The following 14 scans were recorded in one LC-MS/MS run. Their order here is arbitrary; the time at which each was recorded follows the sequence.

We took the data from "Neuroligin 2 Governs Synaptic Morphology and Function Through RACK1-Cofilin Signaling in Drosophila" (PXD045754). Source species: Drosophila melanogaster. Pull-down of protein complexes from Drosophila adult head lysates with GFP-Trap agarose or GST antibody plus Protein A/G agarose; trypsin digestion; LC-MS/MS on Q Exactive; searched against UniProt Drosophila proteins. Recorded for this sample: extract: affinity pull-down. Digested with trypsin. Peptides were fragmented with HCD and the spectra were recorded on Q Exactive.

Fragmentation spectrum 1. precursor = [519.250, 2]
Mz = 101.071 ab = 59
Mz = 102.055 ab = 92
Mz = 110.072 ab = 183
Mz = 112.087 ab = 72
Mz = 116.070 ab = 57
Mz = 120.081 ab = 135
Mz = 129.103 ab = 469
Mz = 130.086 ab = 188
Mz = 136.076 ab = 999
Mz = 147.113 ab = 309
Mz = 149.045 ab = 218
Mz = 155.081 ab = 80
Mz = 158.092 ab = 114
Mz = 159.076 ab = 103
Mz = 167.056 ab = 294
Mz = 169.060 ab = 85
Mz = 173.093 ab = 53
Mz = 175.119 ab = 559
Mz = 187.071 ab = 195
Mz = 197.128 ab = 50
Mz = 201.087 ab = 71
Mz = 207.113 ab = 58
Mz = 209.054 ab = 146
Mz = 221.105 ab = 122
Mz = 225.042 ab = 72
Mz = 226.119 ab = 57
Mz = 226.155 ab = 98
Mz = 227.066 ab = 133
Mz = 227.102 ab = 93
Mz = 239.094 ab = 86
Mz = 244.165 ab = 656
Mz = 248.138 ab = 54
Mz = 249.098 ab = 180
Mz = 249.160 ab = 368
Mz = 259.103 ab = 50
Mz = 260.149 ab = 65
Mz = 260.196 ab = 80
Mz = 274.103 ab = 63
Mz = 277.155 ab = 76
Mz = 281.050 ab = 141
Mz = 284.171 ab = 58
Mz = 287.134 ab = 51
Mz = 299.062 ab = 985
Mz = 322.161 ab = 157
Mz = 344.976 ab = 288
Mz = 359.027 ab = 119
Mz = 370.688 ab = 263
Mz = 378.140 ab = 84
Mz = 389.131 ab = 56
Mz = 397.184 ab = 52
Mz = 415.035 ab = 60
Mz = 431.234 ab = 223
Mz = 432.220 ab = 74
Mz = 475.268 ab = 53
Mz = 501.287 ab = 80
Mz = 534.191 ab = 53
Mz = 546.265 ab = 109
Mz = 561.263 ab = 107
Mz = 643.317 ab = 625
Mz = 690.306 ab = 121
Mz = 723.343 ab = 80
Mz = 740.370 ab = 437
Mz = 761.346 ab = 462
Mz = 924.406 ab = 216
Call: IYAEEQER
Confidence: 0.99
Assignments: 101.07 -> Q immonium; 102.06 -> E immonium; 112.09 -> R-NH3 immonium; 136.08 -> Y immonium; 158.09 -> y1-NH3; 175.12 -> y1; 249.16 -> a2; 277.16 -> b2; 287.13 -> y2-NH3; 432.22 -> y3; 561.26 -> y4; 690.31 -> y5; 761.35 -> y6; 924.41 -> y7
Eluted at 17.7 min

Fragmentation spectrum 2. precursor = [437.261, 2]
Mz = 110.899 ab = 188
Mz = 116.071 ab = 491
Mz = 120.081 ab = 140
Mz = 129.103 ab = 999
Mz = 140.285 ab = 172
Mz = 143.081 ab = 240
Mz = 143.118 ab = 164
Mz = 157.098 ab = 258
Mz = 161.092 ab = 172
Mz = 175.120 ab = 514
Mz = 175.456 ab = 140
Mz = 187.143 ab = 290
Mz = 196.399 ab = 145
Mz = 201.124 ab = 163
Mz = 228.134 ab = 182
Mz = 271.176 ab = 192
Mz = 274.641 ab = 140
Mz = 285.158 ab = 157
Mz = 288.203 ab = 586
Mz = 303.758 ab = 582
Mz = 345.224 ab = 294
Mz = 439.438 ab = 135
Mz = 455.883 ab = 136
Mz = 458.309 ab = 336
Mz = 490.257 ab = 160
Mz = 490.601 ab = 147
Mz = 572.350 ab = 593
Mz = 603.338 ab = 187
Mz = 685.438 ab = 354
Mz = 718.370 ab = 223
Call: STINLGIR
Confidence: 0.99
Assignments: 161.09 -> a2; 175.12 -> y1; 271.18 -> y2-NH3; 285.16 -> internal NLG; 288.20 -> y2; 345.22 -> y3; 458.31 -> y4; 572.35 -> y5; 685.44 -> y6
Eluted at 40.8 min

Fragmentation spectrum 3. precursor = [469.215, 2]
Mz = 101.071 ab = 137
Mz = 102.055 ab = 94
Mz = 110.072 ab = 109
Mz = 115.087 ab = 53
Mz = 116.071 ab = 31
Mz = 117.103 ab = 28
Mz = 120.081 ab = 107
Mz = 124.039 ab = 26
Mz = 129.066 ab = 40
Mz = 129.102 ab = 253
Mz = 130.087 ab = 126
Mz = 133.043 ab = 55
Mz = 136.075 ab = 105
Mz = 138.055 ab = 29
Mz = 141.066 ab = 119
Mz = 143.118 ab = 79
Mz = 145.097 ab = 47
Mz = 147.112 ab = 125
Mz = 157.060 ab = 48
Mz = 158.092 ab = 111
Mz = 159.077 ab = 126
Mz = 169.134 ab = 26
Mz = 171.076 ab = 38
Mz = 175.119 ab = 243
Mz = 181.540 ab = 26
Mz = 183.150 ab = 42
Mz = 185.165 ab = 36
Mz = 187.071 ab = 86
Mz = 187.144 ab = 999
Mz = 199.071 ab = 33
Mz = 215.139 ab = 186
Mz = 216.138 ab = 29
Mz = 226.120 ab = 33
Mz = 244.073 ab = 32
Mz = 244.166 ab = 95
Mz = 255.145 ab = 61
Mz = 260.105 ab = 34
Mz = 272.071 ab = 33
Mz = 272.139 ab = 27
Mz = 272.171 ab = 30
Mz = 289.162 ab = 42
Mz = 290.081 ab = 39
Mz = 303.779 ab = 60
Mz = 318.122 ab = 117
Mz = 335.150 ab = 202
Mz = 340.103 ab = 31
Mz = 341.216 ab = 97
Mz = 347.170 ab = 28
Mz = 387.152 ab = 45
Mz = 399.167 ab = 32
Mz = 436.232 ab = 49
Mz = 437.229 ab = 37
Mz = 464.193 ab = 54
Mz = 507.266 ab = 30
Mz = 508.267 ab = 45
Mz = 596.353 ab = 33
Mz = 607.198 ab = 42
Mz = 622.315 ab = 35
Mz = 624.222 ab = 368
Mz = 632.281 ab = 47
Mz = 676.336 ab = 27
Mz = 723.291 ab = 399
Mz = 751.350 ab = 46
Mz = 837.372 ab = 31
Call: TLVC(+57.02)EC(+57.02)R
Confidence: 0.99
Assignments: 102.06 -> E immonium; 133.04 -> C(cam) immonium; 158.09 -> y1-NH3; 175.12 -> y1; 187.14 -> a2; 215.14 -> b2; 260.11 -> internal VC(+57.02); 272.07 -> internal C(+57.02)E-H2O; 290.08 -> internal C(+57.02)E; 318.12 -> y2-NH3; 335.15 -> y2; 464.19 -> y3; 607.20 -> y4-NH3; 624.22 -> y4; 723.29 -> y5
Eluted at 20.7 min

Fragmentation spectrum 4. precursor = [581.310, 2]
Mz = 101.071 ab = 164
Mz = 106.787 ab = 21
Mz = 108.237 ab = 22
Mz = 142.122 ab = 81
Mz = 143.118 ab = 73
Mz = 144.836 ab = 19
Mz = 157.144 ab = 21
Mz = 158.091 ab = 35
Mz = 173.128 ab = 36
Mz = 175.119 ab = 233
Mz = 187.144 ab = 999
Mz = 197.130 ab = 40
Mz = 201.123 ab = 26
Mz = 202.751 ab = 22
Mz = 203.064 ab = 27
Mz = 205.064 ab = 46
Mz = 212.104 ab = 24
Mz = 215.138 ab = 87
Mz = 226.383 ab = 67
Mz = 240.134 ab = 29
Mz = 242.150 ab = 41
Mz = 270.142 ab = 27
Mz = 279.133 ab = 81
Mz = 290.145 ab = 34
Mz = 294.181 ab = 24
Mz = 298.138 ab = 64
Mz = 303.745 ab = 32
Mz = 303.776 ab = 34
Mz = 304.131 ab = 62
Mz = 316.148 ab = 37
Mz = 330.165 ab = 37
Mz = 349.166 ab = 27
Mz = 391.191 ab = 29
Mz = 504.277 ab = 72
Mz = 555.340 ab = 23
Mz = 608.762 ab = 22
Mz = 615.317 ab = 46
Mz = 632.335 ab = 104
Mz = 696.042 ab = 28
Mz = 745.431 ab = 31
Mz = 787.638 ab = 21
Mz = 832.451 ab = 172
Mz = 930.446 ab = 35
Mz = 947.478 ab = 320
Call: TIDSLQLTDR
Confidence: 0.99
Assignments: 101.07 -> Q immonium; 158.09 -> y1-NH3; 173.13 -> internal SL-CO; 175.12 -> y1; 187.14 -> a2; 197.13 -> b2-H2O; 201.12 -> internal SL; 203.06 -> internal DS; 215.14 -> b2; 242.15 -> internal LQ; 290.15 -> y2; 298.14 -> internal IDS-H2O; 316.15 -> internal IDS; 330.17 -> b3; 391.19 -> y3; 504.28 -> y4; 632.34 -> y5; 832.45 -> y7; 930.45 -> y8-NH3; 947.48 -> y8
Eluted at 39.7 min

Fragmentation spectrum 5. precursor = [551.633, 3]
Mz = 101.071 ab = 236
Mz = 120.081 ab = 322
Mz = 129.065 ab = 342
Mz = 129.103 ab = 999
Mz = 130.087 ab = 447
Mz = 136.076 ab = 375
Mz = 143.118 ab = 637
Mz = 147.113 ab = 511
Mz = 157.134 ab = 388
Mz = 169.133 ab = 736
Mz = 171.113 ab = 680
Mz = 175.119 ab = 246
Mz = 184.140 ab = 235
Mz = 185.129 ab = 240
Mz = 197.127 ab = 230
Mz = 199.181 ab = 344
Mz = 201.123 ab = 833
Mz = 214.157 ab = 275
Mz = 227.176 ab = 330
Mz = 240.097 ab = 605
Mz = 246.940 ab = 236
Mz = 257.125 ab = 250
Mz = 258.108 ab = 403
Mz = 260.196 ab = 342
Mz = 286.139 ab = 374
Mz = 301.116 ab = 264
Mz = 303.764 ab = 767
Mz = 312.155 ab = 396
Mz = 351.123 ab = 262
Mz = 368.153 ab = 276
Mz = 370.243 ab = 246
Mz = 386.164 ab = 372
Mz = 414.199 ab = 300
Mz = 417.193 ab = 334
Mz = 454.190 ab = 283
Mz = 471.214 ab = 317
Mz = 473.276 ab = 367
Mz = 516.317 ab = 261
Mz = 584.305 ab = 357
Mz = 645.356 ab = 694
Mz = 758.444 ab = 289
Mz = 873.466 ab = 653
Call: VAIGDQPVDIEQQIK
Confidence: 0.99
Assignments: 101.07 -> Q immonium; 129.10 -> y1-H2O; 130.09 -> y1-NH3; 143.12 -> a2; 147.11 -> y1; 171.11 -> b2; 260.20 -> y2; 286.14 -> internal IGD; 301.12 -> internal GDQ; 312.16 -> internal PVD; 368.15 -> internal EQQ-H2O; 370.24 -> y3-H2O; 386.16 -> internal EQQ; 414.20 -> internal IGDQ; 516.32 -> y4; 584.31 -> b6; 645.36 -> y5; 758.44 -> y6; 873.47 -> y7
Eluted at 45.5 min

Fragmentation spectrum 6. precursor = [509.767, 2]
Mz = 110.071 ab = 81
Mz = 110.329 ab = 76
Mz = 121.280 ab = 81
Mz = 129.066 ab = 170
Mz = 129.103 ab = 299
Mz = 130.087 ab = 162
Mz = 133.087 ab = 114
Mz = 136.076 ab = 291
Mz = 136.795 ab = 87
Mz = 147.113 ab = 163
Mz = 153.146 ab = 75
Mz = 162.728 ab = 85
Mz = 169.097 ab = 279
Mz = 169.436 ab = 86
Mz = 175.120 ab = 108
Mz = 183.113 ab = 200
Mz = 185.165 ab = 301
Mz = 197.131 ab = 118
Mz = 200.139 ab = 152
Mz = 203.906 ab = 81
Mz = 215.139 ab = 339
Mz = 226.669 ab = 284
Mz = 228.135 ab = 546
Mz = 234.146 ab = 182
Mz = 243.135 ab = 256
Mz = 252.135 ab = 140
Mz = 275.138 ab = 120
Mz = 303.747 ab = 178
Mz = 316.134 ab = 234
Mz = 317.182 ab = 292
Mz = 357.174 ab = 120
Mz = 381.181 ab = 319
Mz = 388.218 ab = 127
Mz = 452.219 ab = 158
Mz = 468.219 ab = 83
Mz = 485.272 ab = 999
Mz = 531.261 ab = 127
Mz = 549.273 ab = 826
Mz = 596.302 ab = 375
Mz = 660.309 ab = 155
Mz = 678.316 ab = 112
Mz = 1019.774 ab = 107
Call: AGVLEPAM(+15.99)SK
Confidence: 0.99
Assignments: 129.07 -> b2; 129.10 -> y1-H2O; 130.09 -> y1-NH3; 147.11 -> y1; 200.14 -> a3; 228.14 -> b3; 234.15 -> y2; 275.14 -> y5++; 316.13 -> internal PAM(+15.99); 317.18 -> y3-CH4SO; 381.18 -> y3; 388.22 -> y4-CH4SO; 452.22 -> y4; 485.27 -> y5-CH4SO; 531.26 -> y5-H2O; 549.27 -> y5; 660.31 -> y6-H2O; 678.32 -> y6
Eluted at 33.2 min

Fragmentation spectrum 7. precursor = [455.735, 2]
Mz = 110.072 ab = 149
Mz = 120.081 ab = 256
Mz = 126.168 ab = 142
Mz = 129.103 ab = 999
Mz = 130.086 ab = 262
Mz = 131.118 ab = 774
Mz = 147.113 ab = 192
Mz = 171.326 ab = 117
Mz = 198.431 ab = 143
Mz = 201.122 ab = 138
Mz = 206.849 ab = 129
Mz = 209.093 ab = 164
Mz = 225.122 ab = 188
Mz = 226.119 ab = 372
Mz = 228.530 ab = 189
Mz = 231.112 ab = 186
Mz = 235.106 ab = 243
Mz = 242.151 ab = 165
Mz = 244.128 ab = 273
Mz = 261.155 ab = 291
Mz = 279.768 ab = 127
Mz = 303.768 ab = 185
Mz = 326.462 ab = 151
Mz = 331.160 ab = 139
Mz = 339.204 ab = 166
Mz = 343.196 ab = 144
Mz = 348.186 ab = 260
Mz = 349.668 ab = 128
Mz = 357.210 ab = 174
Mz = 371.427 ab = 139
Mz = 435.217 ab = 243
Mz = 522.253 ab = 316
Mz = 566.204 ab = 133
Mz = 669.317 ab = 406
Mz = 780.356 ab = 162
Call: IQFSSSNK
Confidence: 0.99
Assignments: 120.08 -> F immonium; 129.10 -> y1-H2O; 130.09 -> y1-NH3; 147.11 -> y1; 225.12 -> b2-NH3; 242.15 -> b2; 244.13 -> y2-NH3; 261.16 -> y2; 331.16 -> y3-NH3; 348.19 -> y3; 435.22 -> y4; 522.25 -> y5; 669.32 -> y6; 780.36 -> y7-NH3
Eluted at 22.8 min

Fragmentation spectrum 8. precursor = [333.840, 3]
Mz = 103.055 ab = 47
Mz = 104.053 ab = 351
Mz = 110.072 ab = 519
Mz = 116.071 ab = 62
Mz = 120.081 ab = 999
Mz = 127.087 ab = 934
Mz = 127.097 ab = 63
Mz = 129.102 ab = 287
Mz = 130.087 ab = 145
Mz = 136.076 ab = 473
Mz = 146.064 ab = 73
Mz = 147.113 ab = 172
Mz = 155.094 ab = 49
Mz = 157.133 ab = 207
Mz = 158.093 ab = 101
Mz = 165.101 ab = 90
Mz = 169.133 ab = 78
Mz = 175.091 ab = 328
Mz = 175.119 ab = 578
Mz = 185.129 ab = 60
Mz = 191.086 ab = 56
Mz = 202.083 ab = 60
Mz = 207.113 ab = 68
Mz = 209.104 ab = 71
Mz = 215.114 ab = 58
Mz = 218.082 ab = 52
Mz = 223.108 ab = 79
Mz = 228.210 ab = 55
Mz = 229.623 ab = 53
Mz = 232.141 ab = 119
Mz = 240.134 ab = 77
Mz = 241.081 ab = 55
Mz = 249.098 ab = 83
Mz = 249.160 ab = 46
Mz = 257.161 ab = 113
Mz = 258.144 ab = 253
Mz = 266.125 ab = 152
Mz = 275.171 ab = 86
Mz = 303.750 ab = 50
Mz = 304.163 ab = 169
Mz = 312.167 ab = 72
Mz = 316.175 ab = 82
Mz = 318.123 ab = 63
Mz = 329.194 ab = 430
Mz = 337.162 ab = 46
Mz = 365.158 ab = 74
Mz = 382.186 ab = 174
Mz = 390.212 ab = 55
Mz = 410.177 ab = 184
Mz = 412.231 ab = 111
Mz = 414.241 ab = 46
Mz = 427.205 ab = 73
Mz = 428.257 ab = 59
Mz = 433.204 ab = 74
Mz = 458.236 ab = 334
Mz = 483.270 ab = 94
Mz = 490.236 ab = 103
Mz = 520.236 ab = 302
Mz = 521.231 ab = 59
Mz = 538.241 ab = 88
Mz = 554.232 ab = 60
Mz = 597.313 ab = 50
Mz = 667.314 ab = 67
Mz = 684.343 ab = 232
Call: LAMSNAHQK
Confidence: 0.99
Assignments: 104.05 -> M immonium; 110.07 -> H immonium; 129.10 -> y1-H2O; 130.09 -> y1-NH3; 147.11 -> y1; 157.13 -> a2; 185.13 -> b2; 257.16 -> y2-H2O; 258.14 -> y2-NH3; 275.17 -> y2; 316.18 -> b3; 337.16 -> internal AHQ; 410.18 -> internal SNAH; 412.23 -> y3; 427.21 -> b8++; 483.27 -> y4; 597.31 -> y5; 667.31 -> y6-NH3; 684.34 -> y6
Eluted at 12.9 min

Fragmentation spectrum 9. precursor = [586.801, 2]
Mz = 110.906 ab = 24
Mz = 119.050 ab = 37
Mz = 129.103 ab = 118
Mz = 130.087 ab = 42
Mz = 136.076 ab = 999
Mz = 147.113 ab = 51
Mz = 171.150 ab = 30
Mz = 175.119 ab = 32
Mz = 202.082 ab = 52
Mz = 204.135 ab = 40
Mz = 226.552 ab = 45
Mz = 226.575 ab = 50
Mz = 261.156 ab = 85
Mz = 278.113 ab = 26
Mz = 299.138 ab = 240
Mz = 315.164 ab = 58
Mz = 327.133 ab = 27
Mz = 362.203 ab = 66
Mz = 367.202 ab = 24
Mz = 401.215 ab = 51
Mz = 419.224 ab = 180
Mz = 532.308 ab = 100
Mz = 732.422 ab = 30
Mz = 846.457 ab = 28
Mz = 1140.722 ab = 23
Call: YYNSIIGTGGK
Confidence: 0.99
Assignments: 129.10 -> y1-H2O; 130.09 -> y1-NH3; 136.08 -> Y immonium; 147.11 -> y1; 202.08 -> internal NS; 204.14 -> y2; 261.16 -> y3; 278.11 -> internal YN; 299.14 -> a2; 315.16 -> internal NSI; 327.13 -> b2; 362.20 -> y4; 401.22 -> y5-H2O; 419.22 -> y5; 532.31 -> y6; 732.42 -> y8; 846.46 -> y9
Eluted at 37.1 min

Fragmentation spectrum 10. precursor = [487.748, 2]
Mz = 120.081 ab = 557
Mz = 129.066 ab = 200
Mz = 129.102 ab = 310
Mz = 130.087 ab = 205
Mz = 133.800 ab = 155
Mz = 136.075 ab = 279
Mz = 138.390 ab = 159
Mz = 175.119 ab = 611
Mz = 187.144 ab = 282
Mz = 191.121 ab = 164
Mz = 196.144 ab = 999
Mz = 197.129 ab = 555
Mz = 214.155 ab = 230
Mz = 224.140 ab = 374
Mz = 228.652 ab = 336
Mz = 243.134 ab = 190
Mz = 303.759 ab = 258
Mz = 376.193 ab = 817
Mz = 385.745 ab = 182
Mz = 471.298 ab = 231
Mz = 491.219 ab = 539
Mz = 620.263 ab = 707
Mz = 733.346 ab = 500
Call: QLLEDSNR
Confidence: 0.99
Assignments: 175.12 -> y1; 214.16 -> a2; 224.14 -> b2-H2O; 243.13 -> internal LE; 376.19 -> y3; 491.22 -> y4; 620.26 -> y5; 733.35 -> y6
Eluted at 24.3 min

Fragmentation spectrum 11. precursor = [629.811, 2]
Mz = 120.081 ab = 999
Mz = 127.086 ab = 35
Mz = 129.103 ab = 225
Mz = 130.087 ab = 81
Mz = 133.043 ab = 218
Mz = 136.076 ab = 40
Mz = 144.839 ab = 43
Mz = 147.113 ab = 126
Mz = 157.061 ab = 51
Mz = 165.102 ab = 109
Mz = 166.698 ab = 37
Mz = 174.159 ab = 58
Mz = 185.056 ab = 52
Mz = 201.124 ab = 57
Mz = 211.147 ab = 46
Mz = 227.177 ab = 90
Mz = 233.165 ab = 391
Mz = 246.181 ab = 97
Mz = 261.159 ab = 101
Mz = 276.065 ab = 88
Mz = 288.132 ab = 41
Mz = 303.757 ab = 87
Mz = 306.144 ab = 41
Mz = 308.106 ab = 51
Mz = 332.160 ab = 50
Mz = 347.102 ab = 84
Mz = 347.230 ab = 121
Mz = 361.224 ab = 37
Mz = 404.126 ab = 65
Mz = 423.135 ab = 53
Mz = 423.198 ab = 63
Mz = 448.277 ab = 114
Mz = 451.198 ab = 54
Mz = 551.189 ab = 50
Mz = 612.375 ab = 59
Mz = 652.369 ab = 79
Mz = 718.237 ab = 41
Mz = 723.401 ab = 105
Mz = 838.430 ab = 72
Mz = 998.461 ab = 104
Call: IFC(+57.02)DAGFTTVK
Confidence: 0.99
Assignments: 120.08 -> F immonium; 129.10 -> y1-H2O; 130.09 -> y1-NH3; 133.04 -> C(cam) immonium; 147.11 -> y1; 201.12 -> internal TV; 233.17 -> a2; 246.18 -> y2; 261.16 -> b2; 276.07 -> internal C(+57.02)D; 288.13 -> internal GFT-H2O; 306.14 -> internal GFT; 308.11 -> internal FC(+57.02); 347.10 -> internal C(+57.02)DA; 347.23 -> y3; 404.13 -> internal C(+57.02)DAG; 423.14 -> internal FC(+57.02)D; 448.28 -> y4; 652.37 -> y6; 723.40 -> y7; 838.43 -> y8; 998.46 -> y9
Eluted at 45.2 min

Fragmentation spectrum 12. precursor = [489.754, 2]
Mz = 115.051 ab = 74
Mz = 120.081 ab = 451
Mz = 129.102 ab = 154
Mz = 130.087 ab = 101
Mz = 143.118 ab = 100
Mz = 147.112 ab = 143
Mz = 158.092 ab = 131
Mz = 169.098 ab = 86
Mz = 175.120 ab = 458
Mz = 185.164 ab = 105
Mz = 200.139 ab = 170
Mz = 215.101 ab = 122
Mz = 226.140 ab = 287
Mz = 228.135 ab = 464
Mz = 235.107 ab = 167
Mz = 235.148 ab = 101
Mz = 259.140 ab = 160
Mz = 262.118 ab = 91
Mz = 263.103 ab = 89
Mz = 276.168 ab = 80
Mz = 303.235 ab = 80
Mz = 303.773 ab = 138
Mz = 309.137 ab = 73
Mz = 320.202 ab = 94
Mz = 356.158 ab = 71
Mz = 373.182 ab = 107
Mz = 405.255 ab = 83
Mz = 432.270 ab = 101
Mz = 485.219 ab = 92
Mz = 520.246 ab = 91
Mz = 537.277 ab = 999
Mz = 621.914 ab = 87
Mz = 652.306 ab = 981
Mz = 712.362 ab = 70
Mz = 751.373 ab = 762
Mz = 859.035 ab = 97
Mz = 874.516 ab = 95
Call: GGIVDFNTR
Confidence: 0.99
Assignments: 115.05 -> b2; 120.08 -> F immonium; 158.09 -> y1-NH3; 175.12 -> y1; 200.14 -> a3; 215.10 -> internal VD; 228.14 -> b3; 235.11 -> internal DF-CO; 259.14 -> y2-NH3; 262.12 -> internal FN; 263.10 -> internal DF; 276.17 -> y2; 373.18 -> y3-NH3; 537.28 -> y4; 652.31 -> y5; 751.37 -> y6
Eluted at 39.6 min

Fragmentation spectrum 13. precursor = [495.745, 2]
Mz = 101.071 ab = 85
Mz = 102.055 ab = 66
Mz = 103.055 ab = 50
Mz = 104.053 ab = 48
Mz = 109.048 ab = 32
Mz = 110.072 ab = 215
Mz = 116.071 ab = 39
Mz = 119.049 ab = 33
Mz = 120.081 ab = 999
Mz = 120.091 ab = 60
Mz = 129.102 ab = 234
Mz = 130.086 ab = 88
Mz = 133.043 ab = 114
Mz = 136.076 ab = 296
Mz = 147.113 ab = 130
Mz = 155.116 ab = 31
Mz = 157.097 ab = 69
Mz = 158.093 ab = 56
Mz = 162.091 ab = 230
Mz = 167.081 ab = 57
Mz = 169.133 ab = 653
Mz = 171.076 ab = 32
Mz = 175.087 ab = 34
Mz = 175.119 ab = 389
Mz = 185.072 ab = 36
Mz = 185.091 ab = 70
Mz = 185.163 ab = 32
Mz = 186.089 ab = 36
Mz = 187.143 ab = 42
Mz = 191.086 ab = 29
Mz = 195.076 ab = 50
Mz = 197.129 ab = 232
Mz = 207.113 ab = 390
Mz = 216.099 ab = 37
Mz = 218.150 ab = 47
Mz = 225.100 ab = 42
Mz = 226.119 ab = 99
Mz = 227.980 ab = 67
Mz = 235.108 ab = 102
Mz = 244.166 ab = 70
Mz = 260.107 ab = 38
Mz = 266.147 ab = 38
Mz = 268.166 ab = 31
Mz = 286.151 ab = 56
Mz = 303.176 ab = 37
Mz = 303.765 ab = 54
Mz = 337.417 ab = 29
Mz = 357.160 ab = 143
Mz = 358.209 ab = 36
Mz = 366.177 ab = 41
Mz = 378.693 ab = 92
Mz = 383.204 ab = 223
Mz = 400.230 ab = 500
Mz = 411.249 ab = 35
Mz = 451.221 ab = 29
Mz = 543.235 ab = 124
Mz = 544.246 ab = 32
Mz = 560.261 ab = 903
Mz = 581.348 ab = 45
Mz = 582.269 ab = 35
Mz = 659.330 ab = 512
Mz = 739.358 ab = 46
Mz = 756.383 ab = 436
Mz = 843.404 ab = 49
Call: FSPVC(+57.02)PQR
Confidence: 0.99
Assignments: 101.07 -> Q immonium; 120.08 -> F immonium; 133.04 -> C(cam) immonium; 157.10 -> internal SP-CO; 158.09 -> y1-NH3; 167.08 -> internal SP-H2O; 169.13 -> internal PV-CO; 175.12 -> y1; 185.09 -> internal SP; 197.13 -> internal PV; 207.11 -> a2; 226.12 -> internal PQ; 235.11 -> b2; 260.11 -> internal VC(+57.02); 286.15 -> y2-NH3; 303.18 -> y2; 357.16 -> internal PVC(+57.02); 378.69 -> y6++; 383.20 -> y3-NH3; 400.23 -> y3; 543.24 -> y4-NH3; 560.26 -> y4; 582.27 -> internal PVC(+57.02)PQ; 659.33 -> y5; 739.36 -> y6-NH3; 756.38 -> y6; 843.40 -> y7
Eluted at 28.1 min

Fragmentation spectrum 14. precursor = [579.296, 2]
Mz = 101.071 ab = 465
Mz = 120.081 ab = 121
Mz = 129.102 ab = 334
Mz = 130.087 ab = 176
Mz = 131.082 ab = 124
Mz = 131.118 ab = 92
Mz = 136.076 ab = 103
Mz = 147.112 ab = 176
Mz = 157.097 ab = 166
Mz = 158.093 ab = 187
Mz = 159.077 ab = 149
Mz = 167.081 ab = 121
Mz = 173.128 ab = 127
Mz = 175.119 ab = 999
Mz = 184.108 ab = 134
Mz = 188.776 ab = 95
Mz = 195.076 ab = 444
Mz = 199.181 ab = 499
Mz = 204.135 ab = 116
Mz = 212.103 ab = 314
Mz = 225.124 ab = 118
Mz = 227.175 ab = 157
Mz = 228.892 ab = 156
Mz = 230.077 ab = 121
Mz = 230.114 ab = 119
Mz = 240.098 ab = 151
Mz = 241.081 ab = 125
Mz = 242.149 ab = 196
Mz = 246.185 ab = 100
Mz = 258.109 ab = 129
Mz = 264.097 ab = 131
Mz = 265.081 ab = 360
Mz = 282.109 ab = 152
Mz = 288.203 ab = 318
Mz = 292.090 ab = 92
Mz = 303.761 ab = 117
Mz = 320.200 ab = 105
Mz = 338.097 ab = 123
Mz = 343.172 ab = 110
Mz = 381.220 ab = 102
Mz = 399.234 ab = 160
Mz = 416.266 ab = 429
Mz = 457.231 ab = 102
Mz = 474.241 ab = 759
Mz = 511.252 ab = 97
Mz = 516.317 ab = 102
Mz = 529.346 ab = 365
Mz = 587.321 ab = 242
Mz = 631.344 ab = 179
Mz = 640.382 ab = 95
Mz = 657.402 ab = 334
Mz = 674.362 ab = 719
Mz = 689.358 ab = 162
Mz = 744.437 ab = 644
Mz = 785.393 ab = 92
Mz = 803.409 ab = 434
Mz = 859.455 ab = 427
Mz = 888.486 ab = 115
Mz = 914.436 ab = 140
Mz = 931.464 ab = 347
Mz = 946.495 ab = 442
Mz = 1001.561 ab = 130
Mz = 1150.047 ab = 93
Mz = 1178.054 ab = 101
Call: NPSDSQLQLR
Confidence: 0.90
Assignments: 101.07 -> Q immonium; 158.09 -> y1-NH3; 175.12 -> y1; 184.11 -> a2; 195.08 -> b2-NH3; 212.10 -> b2; 282.11 -> b3-NH3; 288.20 -> y2; 399.23 -> y3-NH3; 416.27 -> y3; 529.35 -> y4; 640.38 -> y5-NH3; 657.40 -> y5; 744.44 -> y6; 946.50 -> y8
Eluted at 30.8 min